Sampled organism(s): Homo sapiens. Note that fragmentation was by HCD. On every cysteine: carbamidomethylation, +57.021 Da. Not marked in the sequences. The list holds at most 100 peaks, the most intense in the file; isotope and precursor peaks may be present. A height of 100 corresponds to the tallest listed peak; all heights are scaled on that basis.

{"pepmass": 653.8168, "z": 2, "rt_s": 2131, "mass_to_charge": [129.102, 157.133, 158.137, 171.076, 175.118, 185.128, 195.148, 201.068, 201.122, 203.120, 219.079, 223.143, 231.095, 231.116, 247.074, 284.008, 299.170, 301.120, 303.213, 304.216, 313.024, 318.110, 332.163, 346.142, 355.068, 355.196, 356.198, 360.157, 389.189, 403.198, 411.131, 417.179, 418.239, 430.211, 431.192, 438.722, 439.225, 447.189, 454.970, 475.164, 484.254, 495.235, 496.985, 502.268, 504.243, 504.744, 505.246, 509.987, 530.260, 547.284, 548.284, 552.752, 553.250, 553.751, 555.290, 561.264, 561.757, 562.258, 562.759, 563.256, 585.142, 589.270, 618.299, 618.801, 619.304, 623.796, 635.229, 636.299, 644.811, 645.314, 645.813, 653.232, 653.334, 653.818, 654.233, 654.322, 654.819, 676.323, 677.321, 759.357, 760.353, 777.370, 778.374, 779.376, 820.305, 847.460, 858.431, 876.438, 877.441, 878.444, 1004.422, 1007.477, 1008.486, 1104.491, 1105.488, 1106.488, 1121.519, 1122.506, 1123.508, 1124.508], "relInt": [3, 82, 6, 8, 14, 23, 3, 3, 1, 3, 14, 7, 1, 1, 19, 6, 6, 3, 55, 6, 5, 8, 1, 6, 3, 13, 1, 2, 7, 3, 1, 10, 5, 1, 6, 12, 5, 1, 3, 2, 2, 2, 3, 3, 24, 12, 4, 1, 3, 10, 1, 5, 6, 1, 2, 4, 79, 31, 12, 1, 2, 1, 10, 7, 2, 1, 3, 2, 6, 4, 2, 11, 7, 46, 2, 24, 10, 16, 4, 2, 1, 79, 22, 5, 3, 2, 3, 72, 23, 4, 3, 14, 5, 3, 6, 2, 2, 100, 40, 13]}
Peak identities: 1122.506 y9 | 157.133 a2 | 561.757 y9^2 | 777.370 y6 | 876.438 y7 | 303.213 y2 | 653.818 precursor^2 | 1123.508 y9 13C | 562.258 y9^2 13C | 654.322 precursor^2 13C | 504.243 y8^2 | 185.128 b2 | 877.441 y7 13C | 778.374 y6 13C | 247.074 int(N[Deamidated]M) | 676.323 y5 | 1007.477 y8 | 175.118 y1 | 219.079 int(N[Deamidated]M-28) | 1124.508 y9 13C2 | 504.744 y8^2 13C | 562.759 y9^2 13C2 | 438.722 y7^2 | 547.284 y4 | 618.299 y10^2 | 654.819 precursor^2 13C2 | 618.801 y10^2 13C | 389.189 y6^2 | 346.142 int(N[Deamidated]MV) | 431.192 b4 | 1105.488 y9-17 | 553.250 y9-18^2 13C | 644.811 precursor-18^2 | 158.137 a2 13C | 304.216 y2 13C | 1008.486 y8 13C | 418.239 y3 | 552.752 y9-18^2 | 439.225 y7^2 13C | 779.376 y6 13C2 | 878.444 y7 13C2 | 645.314 precursor-18^2 13C | 677.321 y5 13C | 505.246 y8^2 13C2 | 403.198 a4 | 530.260 b5 | 1004.422 b9 | 203.120 int(MV-28) | 1104.491 y9-18 | 502.268 a5 | 858.431 y7-18 | 475.164 int(TEED) | 759.357 y6-18 | 360.157 int(IN[Deamidated]M) | 645.813 precursor-18^2 13C2 | 495.235 y8-18^2 | 1106.488 y9-17 13C | 619.304 y10^2 13C2 | 201.122 int(VT) | 553.751 y9-18^2 13C2 | 430.211 y7-17^2 | 548.284 y4 13C | 447.189 int(N[Deamidated]MVT) | 231.116 int(MV) | 231.095 int(TE) | 332.163 int(MVT) | 563.256 y9^2 13C3
Possible sequences:
  AIN[Deamidated]MVTEEDKR	confident, 99%
Molecular formula: C53H91N15O21S
Protein: Eukaryotic initiation factor 4A-I (EIF4A1, P60842)
Location: 372-382
Organism: Homo sapiens
Residues the ladder does not order: none